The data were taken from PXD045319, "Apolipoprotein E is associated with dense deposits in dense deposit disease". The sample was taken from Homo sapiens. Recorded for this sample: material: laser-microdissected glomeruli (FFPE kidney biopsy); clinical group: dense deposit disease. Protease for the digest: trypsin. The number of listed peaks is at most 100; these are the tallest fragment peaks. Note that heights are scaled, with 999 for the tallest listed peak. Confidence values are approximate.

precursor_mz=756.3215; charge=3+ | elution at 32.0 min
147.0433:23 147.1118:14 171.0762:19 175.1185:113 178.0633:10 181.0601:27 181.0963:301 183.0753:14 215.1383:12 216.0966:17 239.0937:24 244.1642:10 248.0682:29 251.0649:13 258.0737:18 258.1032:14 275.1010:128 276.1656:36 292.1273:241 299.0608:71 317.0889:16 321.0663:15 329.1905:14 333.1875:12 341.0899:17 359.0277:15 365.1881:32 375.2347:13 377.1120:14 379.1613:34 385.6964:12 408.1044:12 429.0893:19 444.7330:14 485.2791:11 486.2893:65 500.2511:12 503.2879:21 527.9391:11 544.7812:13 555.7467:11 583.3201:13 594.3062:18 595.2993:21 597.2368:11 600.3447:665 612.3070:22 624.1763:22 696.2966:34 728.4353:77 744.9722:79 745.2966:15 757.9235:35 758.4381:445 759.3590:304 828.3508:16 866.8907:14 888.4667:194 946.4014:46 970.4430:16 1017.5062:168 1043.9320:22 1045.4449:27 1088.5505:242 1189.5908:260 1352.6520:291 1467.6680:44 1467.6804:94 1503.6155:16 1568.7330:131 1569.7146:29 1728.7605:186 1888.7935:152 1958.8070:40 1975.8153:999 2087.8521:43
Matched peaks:
y1	175.1185
int(QS)	216.0966
int(SC(+57.02))	248.0682
b2-NH3	275.1010
y2	276.1656
b2	292.1273
int(C(+57.02)C(+57.02))	321.0663
y3	375.2347
int(C(+57.02)TD)	377.1120
b3	379.1613
y7++	444.7330
y4-H2O	485.2791
y8-H2O++	500.2511
y4	503.2879
y9++	544.7812
y5-NH3	583.3201
y10++	595.2993
y5	600.3447
y6	728.4353
y7	888.4667
y8	1017.5062
y17-NH3++	1043.9320
y9	1088.5505
y10	1189.5908
y11	1352.6520
y12	1467.6804
y13	1568.7330
y14	1728.7605
y15	1888.7935
y16-NH3	1958.8070
y16	1975.8153
Peptide call: YQSC(+57.02)C(+57.02)TDYTAEC(+57.02)KPQVTR - very high
Modifications: carbamidomethylation on C4, carbamidomethylation on C5 and carbamidomethylation on C12
Elemental formula: C92H143N27O34S3
Precursor error: -1.2 ppm
Matched intensity: 68%
Cleavages seen: 16 of 17
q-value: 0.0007
Neutral mass: 2265.943 Da
Cleavage: one end was not made by the enzyme
Residues whose order the peaks leave open: Y1-Q2